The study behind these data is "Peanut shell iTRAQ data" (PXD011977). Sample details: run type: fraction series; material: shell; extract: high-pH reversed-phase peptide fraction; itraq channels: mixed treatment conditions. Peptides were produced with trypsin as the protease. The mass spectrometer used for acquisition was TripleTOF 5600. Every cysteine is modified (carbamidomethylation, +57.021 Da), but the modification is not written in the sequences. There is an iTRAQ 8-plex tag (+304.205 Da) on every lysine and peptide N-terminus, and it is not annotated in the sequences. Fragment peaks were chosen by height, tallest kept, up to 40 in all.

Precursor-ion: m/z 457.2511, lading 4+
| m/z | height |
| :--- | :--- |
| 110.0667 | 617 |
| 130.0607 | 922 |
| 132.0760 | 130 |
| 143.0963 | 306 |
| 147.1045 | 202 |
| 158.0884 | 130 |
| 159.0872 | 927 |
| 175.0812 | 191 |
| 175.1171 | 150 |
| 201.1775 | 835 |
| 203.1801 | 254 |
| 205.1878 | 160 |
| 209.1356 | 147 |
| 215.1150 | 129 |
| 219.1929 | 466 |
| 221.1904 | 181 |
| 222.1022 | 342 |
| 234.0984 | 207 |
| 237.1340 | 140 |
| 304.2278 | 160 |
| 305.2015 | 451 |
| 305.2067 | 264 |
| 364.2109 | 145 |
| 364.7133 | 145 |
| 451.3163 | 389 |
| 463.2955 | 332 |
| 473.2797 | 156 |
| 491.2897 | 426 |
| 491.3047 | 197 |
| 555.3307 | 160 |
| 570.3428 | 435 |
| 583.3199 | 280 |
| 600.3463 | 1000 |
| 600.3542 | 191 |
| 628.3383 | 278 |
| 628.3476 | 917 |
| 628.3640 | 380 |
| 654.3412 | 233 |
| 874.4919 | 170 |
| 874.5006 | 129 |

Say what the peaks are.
{"451.3163": "y1", "491.2897": "b1", "628.3476": "b2", "364.2109": "b3++", "874.4919": "b4", "463.2955": "a1", "600.3542": "a2"}

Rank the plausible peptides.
{"WHVFWADEK": "99%"}

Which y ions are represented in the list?
y1.

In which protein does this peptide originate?
Glucosamine/galactosamine-6-phosphate isomerase domain-containing protein (Ahy_A07g034189, A0A445CB67), residues 237 to 245 (shared; other genes: 3).

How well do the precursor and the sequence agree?
Theoretical m/z = 457.2516, thus error = -1.1 ppm.

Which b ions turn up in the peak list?
b1, b2, b3 and b4.